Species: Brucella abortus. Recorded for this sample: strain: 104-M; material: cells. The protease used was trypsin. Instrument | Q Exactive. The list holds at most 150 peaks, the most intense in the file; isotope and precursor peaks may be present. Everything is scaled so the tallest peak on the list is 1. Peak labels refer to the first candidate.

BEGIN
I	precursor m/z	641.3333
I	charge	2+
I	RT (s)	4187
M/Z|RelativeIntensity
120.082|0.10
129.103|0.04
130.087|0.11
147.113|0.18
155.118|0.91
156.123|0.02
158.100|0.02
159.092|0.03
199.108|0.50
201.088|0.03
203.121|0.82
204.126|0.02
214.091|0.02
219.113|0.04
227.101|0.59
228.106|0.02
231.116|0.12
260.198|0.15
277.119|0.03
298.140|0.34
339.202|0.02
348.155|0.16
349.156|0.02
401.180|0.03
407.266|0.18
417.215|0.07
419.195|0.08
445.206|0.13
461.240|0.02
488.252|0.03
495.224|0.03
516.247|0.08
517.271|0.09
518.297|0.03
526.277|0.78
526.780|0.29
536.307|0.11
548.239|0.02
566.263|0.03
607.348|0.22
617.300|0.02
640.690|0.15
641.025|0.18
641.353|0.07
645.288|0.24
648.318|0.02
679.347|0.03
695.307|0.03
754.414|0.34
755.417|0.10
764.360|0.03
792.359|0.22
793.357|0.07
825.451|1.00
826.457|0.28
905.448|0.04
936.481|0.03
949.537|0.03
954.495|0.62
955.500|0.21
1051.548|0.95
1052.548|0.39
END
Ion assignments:
| m/z | ion |
|---|---|
| 120.082 | imm(F) |
| 129.103 | y1-H2O |
| 130.087 | y1-NH3 |
| 147.113 | y1 |
| 199.108 | int(PE-CO) |
| 201.088 | int(EA) |
| 203.121 | a2 |
| 204.126 | a2 isotope |
| 219.113 | int(AF) |
| 227.101 | int(PE) |
| 228.106 | int(PE) isotope |
| 231.116 | b2 |
| 260.198 | y2 |
| 277.119 | int(EF) |
| 298.140 | int(PEA) |
| 348.155 | int(EAF) |
| 349.156 | int(EAF) isotope |
| 407.266 | y3 |
| 419.195 | int(EAFA) |
| 445.206 | int(PEAF) |
| 461.240 | int(AEFL) |
| 495.224 | int(FAEF) |
| 516.247 | int(PEAFA) |
| 517.271 | y9-H2O++ |
| 518.297 | y4-H2O |
| 526.277 | y9++ |
| 526.780 | y9++ isotope |
| 536.307 | y4 |
| 607.348 | y5 |
| 645.288 | int(PEAFAE) |
| 754.414 | y6 |
| 755.417 | y6 isotope |
| 825.451 | y7 |
| 826.457 | y7 isotope |
| 936.481 | y8-H2O |
| 954.495 | y8 |
| 955.500 | y8 isotope |
| 1051.548 | y9 |
| 1052.548 | y9 isotope |
Sequence: VMPEAFAEFLK
Confidence: 0.99
Alternative assignments: none close
Modifications: none
Chemical formula: C61H92N12O16S
Monoisotopic mass: 1280.6475 Da
Mass error: +3.5 ppm
Matched intensity: 82%
Protein match: Pyruvate, phosphate dikinase (ppdK, Q57EM2)
Neutral mass: 1280.652 Da
Order not shown by the fragments: V1-M2